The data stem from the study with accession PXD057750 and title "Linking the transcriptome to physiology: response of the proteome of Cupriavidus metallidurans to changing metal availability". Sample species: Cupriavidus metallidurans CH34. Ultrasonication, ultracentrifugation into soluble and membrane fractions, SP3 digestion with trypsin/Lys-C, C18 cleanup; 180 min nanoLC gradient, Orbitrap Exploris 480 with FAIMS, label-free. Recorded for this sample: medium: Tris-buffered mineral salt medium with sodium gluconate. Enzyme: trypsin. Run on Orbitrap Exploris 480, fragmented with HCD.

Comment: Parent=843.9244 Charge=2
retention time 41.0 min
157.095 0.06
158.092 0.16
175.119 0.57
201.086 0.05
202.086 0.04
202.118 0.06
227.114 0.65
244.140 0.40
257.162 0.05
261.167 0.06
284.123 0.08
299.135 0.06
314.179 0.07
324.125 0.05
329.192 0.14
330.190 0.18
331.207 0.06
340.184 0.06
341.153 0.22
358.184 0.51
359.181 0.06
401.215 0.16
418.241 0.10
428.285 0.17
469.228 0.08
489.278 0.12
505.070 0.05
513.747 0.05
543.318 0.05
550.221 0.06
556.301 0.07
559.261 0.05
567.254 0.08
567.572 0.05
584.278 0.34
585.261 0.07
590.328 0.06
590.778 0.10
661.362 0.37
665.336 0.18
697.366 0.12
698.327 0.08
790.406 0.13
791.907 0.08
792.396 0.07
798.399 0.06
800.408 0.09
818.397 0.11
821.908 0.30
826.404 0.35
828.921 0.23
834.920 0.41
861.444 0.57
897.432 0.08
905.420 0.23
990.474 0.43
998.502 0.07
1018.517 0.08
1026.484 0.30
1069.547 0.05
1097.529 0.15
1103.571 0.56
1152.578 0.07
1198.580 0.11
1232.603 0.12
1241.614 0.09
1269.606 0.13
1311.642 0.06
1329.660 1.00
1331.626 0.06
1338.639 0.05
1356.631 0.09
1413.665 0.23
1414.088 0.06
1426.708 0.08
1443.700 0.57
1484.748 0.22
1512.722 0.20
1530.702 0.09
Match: SRNPELEAEATASGVR (99%)
PTMs: none; Monoisotopic mass: 1685.8333 Da; Precursor mass error: +0.6 ppm; Bonds covered: 15 of 15; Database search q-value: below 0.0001; Precursor neutral mass: 1685.834 Da; Residues whose order the peaks leave open: none
Fragment matches: [(158.092, "y1-NH3"), (175.119, "y1"), (201.086, "int(EA)"), (227.114, "b2-NH3"), (244.140, "b2"), (257.162, "y2-NH3"), (314.179, "y3-NH3"), (330.190, "a3"), (331.207, "y3"), (340.184, "int(PEL)"), (341.153, "b3-NH3"), (358.184, "b3"), (401.215, "y4-NH3"), (418.241, "y4"), (469.228, "int(PELE)"), (489.278, "y5"), (513.747, "b9 2+"), (567.254, "b5-NH3"), (584.278, "b5"), (590.328, "y6"), (590.778, "b11-H2O 2+"), (661.362, "y7"), (665.336, "y13 2+"), (697.366, "b6"), (698.327, "b14-H2O 2+"), (790.406, "y8"), (791.907, "y15-NH3 2+"), (800.408, "y15 2+"), (826.404, "b7"), (834.920, "parent-H2O 2+"), (861.444, "y9"), (897.432, "b8"), (990.474, "y10"), (1026.484, "b9"), (1097.529, "b10"), (1103.571, "y11"), (1198.580, "b11"), (1232.603, "y12"), (1241.614, "a12"), (1269.606, "b12"), (1311.642, "y13-H2O"), (1329.660, "y13"), (1338.639, "b13-H2O"), (1356.631, "b13"), (1413.665, "b14"), (1443.700, "y14"), (1512.722, "b15")]